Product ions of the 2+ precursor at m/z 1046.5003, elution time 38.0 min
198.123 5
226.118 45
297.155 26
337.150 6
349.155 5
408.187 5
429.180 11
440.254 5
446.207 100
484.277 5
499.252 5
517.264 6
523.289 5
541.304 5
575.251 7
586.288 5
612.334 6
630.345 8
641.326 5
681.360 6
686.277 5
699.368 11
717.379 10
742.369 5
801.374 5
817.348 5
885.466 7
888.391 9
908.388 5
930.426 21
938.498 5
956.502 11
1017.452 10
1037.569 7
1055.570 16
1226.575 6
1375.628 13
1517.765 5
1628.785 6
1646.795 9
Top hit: SLITSGASPAAVTTMEEPQAM
Certainty: probable
Modifications: none
Formula: C87H146N22O33S2
Explained intensity: 75%
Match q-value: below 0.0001
From protein: Putative ABC transporter-binding protein (FEAC_27220, A0A0D8FQH5)
Protein positions: 255-275
Organism: Ferrimicrobium acidiphilum
Measured neutral mass: 2090.986 Da
Order taken from the database: S1-A7, P9-A10, T13-E16, Q19-M21
Annotated peaks:
ion	m/z
y4	446.207
internal PQ	226.118
internal PQA	297.155
b12	1055.570
y13	1375.628
b8-H2O	699.368
y4-NH3	429.180
b11	956.502
b8	717.379
b17	1646.795
b7	630.345
b12-H2O	1037.569
b10	885.466
y5	575.251
b7-H2O	612.334
b17-H2O	1628.785
internal PQ-CO	198.123
y3	349.155
b11-H2O	938.498
b5-H2O	484.277
y6-H2O	686.277
internal PAAVT	440.254
b6-H2O	541.304
b16	1517.765

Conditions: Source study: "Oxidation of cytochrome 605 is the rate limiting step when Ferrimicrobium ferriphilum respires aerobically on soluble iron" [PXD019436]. The sample material stems from Ferrimicrobium acidiphilum DSM 19497. The sample: strain: DSM 19497; material: cells. Proteolysis: trypsin. Setup: Orbitrap Fusion, HCD.